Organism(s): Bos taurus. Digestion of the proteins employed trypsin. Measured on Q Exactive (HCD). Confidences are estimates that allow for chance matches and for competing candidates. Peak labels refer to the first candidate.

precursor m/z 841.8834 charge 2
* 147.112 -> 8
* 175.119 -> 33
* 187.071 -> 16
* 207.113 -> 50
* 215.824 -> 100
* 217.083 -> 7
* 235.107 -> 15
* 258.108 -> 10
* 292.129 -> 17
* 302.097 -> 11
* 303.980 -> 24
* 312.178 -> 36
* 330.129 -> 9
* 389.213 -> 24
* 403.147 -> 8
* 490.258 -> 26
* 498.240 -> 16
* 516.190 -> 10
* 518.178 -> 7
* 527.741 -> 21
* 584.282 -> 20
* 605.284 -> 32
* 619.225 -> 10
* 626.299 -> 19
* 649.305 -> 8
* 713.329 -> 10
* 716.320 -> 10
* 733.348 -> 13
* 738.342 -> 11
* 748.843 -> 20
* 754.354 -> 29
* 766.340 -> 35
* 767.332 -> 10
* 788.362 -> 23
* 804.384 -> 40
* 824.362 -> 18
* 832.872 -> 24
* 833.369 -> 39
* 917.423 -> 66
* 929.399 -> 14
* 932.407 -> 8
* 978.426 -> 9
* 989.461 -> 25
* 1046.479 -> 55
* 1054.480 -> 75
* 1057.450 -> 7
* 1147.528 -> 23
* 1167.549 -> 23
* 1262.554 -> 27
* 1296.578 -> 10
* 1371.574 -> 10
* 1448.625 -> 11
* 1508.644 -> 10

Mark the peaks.
y1 = 175.119, b2 = 187.071, b3 = 258.108, internal-YQ = 292.129, y2 = 312.178, internal-EAE = 330.129, y4 = 498.240, b5 = 516.190, y8++ = 527.741, y9++ = 584.282, y5 = 626.299, y11++ = 713.329, a7 = 738.342, y12++ = 748.843, y6 = 754.354, b7 = 766.340, precursor-H2O++ = 832.872, precursor-NH3++ = 833.369, y7 = 917.423, b8 = 929.399, y8 = 1054.480, b9 = 1057.450, y9 = 1167.549, b12 = 1371.574, b13 = 1508.644

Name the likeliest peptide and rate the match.
GEAEELHYQQGEHR, probability 0.99

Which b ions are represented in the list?
b2, b3, b5, b7, b8, b9, b12 and b13.

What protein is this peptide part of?
Reticulocalbin-2 (RCN2, Q0VCQ9), residues 23 to 36.